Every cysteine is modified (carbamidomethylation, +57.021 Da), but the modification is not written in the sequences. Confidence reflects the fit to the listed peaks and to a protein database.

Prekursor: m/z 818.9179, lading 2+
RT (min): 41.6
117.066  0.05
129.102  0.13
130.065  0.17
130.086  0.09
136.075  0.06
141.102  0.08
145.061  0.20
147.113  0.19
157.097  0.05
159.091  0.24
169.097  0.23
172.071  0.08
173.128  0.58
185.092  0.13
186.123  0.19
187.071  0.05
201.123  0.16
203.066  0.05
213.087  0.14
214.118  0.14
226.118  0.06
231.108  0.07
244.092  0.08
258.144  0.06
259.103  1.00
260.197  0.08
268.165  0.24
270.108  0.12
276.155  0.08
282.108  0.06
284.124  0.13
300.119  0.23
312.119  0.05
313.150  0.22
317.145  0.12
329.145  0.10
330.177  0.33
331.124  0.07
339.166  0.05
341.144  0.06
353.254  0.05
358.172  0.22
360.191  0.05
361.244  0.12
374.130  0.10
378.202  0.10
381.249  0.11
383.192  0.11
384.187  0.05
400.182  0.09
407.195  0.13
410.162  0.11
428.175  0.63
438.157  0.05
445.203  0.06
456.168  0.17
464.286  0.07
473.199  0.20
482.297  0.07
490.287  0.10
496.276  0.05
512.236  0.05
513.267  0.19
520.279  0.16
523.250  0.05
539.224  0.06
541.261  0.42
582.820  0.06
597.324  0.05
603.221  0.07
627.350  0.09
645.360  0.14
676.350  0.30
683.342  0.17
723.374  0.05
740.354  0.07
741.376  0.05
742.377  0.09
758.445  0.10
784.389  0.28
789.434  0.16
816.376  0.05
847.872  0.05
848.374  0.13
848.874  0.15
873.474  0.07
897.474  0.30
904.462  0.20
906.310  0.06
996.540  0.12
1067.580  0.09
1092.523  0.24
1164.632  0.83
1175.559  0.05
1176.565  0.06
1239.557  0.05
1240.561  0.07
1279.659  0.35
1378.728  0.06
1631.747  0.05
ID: SGNVDPAVITYLMEK
Conf.: confident
Other possibilities: none in contention
Modifications: none
Precursor error: +2.1 ppm
Backbone bonds with an ion: 13 of 14
Organism: Acetivibrio thermocellus
Neutral mass: 1635.821 Da
Residues the ladder does not order: S1-G2
Annotated peaks: {"a2": 117.066, "y1-H2O": 129.102, "y1-NH3": 130.086, "imm. Y": 136.075, "b2": 145.061, "y1": 147.113, "a3": 231.108, "y2-H2O": 258.144, "b3": 259.103, "int. PAV": 268.165, "y2": 276.155, "int. DPA": 284.124, "int. NVD": 329.145, "a4": 330.177, "b4-NH3": 341.144, "b4": 358.172, "int. ITY-H2O": 360.191, "int. ITY": 378.202, "int. PAVI": 381.249, "int. VDPA": 383.192, "y3": 407.195, "a5": 445.203, "b5-NH3": 456.168, "b5": 473.199, "int. PAVIT": 482.297, "y4": 520.279, "y10^2+": 582.820, "int. PAVITY": 645.360, "y5": 683.342, "b8": 740.354, "y6": 784.389, "y7": 897.474, "y8": 996.540, "y9": 1067.580, "y10": 1164.632, "y11": 1279.659, "y12": 1378.728}

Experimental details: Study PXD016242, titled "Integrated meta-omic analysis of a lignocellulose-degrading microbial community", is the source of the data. Proteins were subjected to digestion with trypsin. Acquired on Q Exactive with HCD.